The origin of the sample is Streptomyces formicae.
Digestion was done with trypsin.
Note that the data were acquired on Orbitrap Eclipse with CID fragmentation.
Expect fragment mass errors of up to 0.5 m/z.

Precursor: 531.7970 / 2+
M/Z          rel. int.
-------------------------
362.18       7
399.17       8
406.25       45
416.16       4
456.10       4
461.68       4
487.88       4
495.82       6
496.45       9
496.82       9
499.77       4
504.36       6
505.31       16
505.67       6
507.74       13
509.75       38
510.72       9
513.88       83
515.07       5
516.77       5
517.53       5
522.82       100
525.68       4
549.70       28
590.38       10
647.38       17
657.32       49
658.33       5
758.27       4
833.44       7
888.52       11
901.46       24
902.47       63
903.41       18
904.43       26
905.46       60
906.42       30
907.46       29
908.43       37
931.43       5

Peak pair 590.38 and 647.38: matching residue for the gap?
Gap of 57.00 observed, consistent with residue mass 57.02 for glycine (G).

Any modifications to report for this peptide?
Yes - a TMTpro tag on the N-terminus.

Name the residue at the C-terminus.
R, that is, arginine.

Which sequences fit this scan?
[TMTpro]-TPSGPGSR (prob. 0.98)

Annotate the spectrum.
{"399.17": "y4-NH3", "406.25": "b1", "416.16": "y4", "522.82": "precursor-H2O²⁺", "590.38": "b3", "647.38": "b4", "657.32": "y7", "658.33": "y7 iso1", "888.52": "b7"}

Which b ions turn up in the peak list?
b1, b3, b4 and b7.

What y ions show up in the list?
y4 and y7.

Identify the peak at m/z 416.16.
That peak, m/z 416.16, is y4: the last 4 residues (PGSR), charge 1+.